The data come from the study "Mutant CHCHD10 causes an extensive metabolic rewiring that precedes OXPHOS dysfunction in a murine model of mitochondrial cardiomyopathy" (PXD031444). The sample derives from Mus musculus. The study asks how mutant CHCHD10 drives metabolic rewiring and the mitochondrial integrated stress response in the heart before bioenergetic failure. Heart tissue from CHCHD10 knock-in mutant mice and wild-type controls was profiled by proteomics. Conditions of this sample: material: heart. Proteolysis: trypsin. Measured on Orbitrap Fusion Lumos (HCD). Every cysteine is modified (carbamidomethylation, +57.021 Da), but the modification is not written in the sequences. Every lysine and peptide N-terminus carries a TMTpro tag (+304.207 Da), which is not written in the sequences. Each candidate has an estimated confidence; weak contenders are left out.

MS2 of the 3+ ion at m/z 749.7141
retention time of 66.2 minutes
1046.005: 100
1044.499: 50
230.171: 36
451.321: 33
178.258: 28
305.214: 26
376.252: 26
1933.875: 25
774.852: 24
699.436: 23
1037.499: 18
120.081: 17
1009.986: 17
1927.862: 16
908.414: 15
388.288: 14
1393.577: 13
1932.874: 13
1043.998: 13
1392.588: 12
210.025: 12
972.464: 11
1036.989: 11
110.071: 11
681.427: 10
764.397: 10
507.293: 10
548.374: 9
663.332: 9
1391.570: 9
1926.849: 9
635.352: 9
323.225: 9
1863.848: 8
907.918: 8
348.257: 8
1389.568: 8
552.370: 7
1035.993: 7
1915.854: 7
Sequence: AMQEQLENYDFTK with a sodium ion in place of a proton (+21.982 Da) (unlocalised)
Estimated probability: 90%
Protein match: EH domain-containing protein 4 (Ehd4, Q9EQP2) | Location: 361-373 | Precursor neutral mass: 2246.120 Da
Matched peaks:
120.081,F immonium
305.214,whole tag
348.257,a1
376.252,b1
451.321,y1
507.293,b2
552.370,y2
635.352,b3
681.427,y3-18
699.436,y3
764.397,b4